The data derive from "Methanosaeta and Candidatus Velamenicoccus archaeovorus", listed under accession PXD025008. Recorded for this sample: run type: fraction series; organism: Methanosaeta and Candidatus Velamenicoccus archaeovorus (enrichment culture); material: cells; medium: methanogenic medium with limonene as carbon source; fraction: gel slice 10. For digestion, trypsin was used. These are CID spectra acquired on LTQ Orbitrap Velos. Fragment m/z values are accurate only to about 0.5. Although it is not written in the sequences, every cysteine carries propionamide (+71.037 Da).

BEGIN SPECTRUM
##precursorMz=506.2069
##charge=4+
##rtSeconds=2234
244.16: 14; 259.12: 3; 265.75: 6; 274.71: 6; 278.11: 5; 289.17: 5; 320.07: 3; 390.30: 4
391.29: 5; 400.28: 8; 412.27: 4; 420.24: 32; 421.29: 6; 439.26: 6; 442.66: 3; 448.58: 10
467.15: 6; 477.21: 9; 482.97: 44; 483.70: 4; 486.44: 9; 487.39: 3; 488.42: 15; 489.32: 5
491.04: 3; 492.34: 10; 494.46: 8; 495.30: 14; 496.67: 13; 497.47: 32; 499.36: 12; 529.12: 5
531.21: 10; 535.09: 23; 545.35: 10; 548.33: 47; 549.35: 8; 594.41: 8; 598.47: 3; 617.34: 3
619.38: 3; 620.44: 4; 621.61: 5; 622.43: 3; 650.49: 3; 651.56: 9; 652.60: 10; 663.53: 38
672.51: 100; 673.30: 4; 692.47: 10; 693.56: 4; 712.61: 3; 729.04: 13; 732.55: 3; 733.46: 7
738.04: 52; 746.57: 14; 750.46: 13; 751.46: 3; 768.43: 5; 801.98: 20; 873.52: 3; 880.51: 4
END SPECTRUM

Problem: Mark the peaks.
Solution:
- 289.17: y2 +NR
- 420.24: y3 +M
- 548.33: y4 +Q
- 477.21: y11 3+
- 672.51: b10 2+
- 448.58: b10 3+
- 738.04: b11 2+ +M
- 492.34: b11 3+
- 801.98: b12 2+ +Q
- 535.09: b12 3+
- 531.21: y4-NH3
- 663.53: b10-H2O 2+
- 729.04: b11-H2O 2+
- 421.29: y3 13C
- 549.35: y4 13C

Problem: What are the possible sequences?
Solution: WQDYHHMDETMQMNR - 95%

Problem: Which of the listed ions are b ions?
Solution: b10, b11 and b12.

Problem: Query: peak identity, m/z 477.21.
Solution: It is y11 3+ at m/z 477.21: the last 11 residues (HHMDETMQMNR), charge 3+.

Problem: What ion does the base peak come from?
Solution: m/z 672.51 is assigned as b10 2+, that is, the first 10 residues (WQDYHHMDET), charge 2+.

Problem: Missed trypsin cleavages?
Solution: No missed sites.